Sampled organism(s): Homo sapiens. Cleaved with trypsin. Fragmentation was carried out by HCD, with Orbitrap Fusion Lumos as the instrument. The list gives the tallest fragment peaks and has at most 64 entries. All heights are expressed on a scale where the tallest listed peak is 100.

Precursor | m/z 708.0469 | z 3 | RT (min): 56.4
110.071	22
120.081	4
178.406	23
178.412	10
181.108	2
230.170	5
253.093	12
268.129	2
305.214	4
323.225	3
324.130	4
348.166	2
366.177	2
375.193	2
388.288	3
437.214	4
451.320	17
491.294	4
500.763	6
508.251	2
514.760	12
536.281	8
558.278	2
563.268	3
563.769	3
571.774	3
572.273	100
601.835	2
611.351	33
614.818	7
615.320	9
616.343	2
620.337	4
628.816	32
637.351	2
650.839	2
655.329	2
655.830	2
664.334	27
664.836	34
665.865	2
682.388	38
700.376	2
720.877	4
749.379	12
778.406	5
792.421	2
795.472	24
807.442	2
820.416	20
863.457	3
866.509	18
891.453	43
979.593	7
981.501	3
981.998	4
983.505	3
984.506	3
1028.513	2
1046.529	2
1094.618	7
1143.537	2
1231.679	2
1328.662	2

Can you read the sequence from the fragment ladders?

Precursor neutral mass is 2121.119 Da (m/z 708.0469, charge state 3+).

y ions in order from the C-terminus, measured from water plus a proton (19.018):
y1 451.320: +432.302 = K(+304.21)
y2 611.351: +160.031 = C(+57.02)
y3 682.388: +71.037 = A
y4 795.472: +113.084 = L/I
y5 866.509: +71.037 = A
y6 979.593: +113.084 = L/I
y7 1094.618: +115.025 = D
y8 1231.679: +137.061 = H
Going from the last y ion to the whole peptide (MH+): 890.45 = a gap (residues unknown)

b series, N-terminal end first, starting from the mass of a proton (1.007):
b1 491.294: +490.287 = W with the terminal +304.21
b2 620.337: +129.043 = E
b3 749.379: +129.042 = E
b4 820.416: +71.037 = A
b5 891.453: +71.037 = A
b6 1028.513: +137.060 = H
b7 1143.537: +115.024 = D

Peptide matched to the spectrum: (+304.21)-WEEAAHDLALAC(+57.02)K(+304.21), computed mass 2121.117 Da. Telling L from I takes more than these masses.

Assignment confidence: 99%
Ions assigned: Imm-H 110.071, internal HD 253.093, whole tag 305.214, internal AHD 324.130, internal HDL 366.177, internal AHDL 437.214, y_1 451.320, b_1 491.294, b_6++ 514.760, b_7-H2O++ 563.268, b_7-H2O++ M+1 563.769, b_7++ 572.273, y_2 611.351, y_8++ 616.343, b_2 620.337, b_8++ 628.816, b_9-H2O++ 655.329, b_9-H2O++ M+1 655.830, b_9++ 664.334, b_9++ M+1 664.836, y_3 682.388, b_10++ 720.877, b_3 749.379, a_4 792.421, y_4 795.472, b_4 820.416, a_5 863.457, y_5 866.509, b_5 891.453, y_6 979.593, b_6 1028.513, y_7 1094.618, b_7 1143.537, y_8 1231.679